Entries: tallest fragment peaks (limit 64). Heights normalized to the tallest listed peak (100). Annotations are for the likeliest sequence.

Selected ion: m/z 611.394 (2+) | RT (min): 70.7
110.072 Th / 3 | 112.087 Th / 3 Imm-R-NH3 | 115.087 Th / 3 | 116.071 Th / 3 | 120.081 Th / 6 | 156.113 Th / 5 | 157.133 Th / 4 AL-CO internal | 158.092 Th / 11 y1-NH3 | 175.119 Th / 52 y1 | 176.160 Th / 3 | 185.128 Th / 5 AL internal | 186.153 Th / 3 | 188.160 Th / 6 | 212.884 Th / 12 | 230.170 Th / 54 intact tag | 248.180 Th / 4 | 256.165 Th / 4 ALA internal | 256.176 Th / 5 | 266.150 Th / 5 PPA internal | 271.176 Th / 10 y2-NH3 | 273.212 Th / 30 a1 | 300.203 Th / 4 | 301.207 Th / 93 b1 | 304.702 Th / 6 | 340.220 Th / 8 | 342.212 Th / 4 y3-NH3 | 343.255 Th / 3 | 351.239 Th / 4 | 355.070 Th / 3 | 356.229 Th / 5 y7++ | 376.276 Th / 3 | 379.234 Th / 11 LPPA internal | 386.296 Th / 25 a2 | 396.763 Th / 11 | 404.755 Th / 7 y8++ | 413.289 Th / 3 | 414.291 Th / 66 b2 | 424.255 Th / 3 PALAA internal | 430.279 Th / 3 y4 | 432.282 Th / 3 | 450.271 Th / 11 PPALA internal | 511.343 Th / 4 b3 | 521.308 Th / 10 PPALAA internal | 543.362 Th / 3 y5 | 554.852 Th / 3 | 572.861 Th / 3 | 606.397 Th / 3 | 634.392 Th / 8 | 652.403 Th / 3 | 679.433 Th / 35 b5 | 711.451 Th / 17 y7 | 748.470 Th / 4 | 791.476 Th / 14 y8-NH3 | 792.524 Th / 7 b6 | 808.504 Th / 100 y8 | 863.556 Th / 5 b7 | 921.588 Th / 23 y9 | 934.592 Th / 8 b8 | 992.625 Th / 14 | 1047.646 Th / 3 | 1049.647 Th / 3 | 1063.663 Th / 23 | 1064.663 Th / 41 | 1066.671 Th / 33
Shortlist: {"[+229.1629]-ALPPALAALR": "99%"}
Modifications: a TMT 6/10/11-plex tag on the N-terminus; Molecular formula: C54[13C]4H101N14[15N]O13; Calculated monoisotopic mass: 1220.7808 Da; Order not shown by the fragments: P4-A5

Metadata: Source species: Equus caballus. Digestion: trypsin. Mass spectrometer used: Q Exactive HF.